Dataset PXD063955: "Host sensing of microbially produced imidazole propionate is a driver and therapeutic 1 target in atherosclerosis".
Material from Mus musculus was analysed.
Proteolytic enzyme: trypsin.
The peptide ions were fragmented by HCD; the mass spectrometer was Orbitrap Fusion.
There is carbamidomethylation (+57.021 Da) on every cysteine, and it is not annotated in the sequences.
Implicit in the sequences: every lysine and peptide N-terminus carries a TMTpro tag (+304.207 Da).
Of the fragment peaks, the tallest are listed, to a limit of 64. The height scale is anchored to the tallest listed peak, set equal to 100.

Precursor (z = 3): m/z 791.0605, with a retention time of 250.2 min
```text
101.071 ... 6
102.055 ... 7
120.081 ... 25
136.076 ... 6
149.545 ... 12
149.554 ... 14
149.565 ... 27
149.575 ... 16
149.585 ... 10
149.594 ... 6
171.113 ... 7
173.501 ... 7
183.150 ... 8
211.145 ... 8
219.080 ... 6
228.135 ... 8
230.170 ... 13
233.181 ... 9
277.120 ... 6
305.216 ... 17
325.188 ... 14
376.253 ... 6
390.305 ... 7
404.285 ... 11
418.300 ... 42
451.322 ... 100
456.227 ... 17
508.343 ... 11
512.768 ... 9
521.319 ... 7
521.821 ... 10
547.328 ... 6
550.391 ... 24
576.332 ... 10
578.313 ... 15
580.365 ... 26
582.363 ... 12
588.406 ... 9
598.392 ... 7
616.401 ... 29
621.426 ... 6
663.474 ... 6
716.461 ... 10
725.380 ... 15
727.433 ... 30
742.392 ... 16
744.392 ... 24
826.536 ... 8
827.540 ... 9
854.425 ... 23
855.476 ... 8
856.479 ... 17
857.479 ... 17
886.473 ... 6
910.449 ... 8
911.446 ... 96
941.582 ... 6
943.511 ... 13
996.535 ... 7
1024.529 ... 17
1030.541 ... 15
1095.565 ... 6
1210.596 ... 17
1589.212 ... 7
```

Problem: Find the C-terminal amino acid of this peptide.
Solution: Lysine (K).

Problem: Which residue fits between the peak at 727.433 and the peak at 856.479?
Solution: Gap 129.046: glutamate (E), residue mass 129.043.

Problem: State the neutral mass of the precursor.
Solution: It comes to 2370.160 Da, via (m/z − 1.00728) × 3.

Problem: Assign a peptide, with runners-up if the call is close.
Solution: ASDFEGIADMSSEFEK, probability 99%

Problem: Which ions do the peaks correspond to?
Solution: 102.055 = imm E | 120.081 = imm F | 171.113 = int GI | 219.080 = int MS | 277.120 = int FE | 305.216 = intact tag | 376.253 = b1 | 451.322 = y1 | 578.313 = b3 | 580.365 = y2 | 725.380 = b4 | 727.433 = y3 | 854.425 = b5 | 856.479 = y4 | 857.479 = y4 iso1 | 911.446 = b6 | 943.511 = y5 | 996.535 = a7 | 1024.529 = b7 | 1030.541 = y6 | 1095.565 = b8 | 1210.596 = b9

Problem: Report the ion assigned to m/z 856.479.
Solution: The annotation at m/z 856.479 is y4, which stands for the last 4 residues (EFEK), charge 1+.

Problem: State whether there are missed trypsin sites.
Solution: None present.

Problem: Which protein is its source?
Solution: 5'-3' exoribonuclease 2 (Xrn2, Q9DBR1), residues 572 to 587.